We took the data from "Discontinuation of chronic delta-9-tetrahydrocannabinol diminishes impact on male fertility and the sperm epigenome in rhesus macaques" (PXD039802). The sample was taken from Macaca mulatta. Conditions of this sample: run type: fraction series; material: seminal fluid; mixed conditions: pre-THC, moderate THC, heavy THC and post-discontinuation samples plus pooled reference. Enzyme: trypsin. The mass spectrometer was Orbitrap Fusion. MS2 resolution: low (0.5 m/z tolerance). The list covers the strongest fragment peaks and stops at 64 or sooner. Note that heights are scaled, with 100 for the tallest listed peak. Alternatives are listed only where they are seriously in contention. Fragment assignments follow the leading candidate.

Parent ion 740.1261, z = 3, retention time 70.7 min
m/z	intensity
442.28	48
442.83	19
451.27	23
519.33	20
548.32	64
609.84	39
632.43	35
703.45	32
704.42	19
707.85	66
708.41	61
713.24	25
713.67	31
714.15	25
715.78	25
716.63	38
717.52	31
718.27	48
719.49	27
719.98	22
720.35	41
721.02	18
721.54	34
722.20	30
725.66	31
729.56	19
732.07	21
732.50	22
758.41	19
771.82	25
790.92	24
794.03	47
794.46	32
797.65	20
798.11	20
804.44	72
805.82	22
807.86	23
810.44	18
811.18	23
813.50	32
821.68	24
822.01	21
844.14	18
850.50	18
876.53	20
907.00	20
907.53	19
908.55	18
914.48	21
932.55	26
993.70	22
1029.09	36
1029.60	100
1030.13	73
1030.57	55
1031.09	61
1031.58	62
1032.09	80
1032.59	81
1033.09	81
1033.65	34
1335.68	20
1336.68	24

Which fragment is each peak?
y1 at 451.27 | y7(2+) at 707.85 | y8(2+) at 758.41 | y9(2+) at 794.03 | y10(2+) at 850.50 | y11(2+) at 907.00 | b2 at 519.33 | b3 at 632.43 | b4 at 703.45 | b5 at 804.44 | b10 at 1335.68 | b6-H2O(2+) or y2(2+) at 442.28 | b4 isotope at 704.42

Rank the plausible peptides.
[TMTpro]-TLIATPVGYDK[TMTpro]K[TMTpro]
ID confidence: 99%